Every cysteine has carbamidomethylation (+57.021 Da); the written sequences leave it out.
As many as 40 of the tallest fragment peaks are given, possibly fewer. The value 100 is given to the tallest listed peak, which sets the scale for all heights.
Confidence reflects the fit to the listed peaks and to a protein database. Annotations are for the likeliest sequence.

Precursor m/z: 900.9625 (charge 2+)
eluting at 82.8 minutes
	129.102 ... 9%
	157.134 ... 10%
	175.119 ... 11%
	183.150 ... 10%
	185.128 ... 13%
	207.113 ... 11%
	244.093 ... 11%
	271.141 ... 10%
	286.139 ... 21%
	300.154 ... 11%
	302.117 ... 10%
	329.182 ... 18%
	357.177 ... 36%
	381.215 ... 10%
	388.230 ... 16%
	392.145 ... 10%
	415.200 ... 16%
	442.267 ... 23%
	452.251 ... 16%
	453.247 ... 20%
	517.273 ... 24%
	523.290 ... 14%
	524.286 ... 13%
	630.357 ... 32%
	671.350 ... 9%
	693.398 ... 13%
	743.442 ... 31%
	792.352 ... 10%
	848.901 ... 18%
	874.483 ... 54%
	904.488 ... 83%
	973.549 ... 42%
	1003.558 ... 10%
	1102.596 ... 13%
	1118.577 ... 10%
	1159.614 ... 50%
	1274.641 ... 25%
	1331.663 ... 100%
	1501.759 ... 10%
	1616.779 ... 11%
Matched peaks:
1331.663 y12
874.483 y7
1159.614 y10
973.549 y8
357.177 b4
630.357 y5
743.442 y6
1274.641 y11
517.273 y4
286.139 internal-DGL
329.182 a4
452.251 b5-18
388.230 y3
1102.596 y9
185.128 b2
175.119 y1
244.093 internal-EN
300.154 b3
1501.759 y14
157.134 a2
First choice: IADGLGDGEVMLLENVR, almost certain, 99%
Modified residues: none
Calculated mass: 1799.9087 Da
Precursor mass error: +0.9 ppm
Intensity explained: 63%
Bonds covered: 14 of 16
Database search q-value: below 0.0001
Protein match: Phosphoglycerate kinase (Esi_0151_0005, D8LFP9)
Protein positions: 149-165
Taxon: Ectocarpus siliculosus
Precursor neutral mass: 1799.910 Da
Likely interfering peptide: LPGM(ox)LSFKDNVSFEDVPNGLAAFSK (3+, m/z 900.45): y3 381.215, b4 415.200, y5 523.290, y7 693.398, y9 904.488, y10 1003.558, y11 1118.577

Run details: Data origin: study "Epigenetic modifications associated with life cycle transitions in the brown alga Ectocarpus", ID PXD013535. This one is from Ectocarpus siliculosus. Conditions of this sample: strain: Ec32; material: histones from isolated nuclei; extract: acid-extracted histones, SDS-PAGE gel band, protease digest. Protease: trypsin. Instrument and fragmentation method: Q Exactive HF-X, HCD.